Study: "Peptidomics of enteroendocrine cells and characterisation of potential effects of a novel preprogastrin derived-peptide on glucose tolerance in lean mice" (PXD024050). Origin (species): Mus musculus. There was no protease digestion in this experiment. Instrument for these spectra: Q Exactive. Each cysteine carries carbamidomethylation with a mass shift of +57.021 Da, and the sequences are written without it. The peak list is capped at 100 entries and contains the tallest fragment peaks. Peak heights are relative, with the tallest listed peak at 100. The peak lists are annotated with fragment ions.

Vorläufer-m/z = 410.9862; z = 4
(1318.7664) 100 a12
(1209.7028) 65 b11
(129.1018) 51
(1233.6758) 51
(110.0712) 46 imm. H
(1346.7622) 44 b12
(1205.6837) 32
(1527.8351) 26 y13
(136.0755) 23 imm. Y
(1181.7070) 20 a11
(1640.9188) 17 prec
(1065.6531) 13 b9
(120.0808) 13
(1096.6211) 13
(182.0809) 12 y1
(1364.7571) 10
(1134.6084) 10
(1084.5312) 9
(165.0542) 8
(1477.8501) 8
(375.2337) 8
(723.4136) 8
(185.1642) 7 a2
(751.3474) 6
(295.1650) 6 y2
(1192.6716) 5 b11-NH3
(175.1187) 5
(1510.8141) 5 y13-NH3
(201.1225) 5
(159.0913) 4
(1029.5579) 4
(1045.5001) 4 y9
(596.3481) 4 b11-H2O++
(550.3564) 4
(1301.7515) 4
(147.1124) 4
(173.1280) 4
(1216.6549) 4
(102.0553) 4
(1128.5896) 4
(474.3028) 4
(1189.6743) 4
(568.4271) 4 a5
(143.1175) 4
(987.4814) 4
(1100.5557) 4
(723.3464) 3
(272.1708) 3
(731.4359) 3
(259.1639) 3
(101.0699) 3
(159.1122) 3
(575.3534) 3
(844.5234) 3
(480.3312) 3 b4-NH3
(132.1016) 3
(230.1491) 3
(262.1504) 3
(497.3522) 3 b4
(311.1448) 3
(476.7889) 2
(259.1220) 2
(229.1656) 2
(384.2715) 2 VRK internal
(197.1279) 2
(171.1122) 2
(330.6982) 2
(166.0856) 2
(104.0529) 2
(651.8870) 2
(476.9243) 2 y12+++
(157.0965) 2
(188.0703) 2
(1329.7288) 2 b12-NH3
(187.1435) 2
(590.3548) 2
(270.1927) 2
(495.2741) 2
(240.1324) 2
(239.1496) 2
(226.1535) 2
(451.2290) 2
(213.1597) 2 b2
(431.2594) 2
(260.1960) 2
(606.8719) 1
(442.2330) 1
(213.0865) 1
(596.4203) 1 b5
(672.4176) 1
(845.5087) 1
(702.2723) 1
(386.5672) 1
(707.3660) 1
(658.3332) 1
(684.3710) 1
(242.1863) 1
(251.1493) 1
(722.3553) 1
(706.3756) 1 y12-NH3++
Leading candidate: LVRKVTRPDSGHLY (prob. 99%)
Calculated mass: 1639.9158 Da
Precursor mass error: -0.1 ppm
Protein: Ribosomal protein S6 kinase alpha-1 (Rps6ka1, P18653)
Taxon: Mus musculus
Observed mass: 1639.916 Da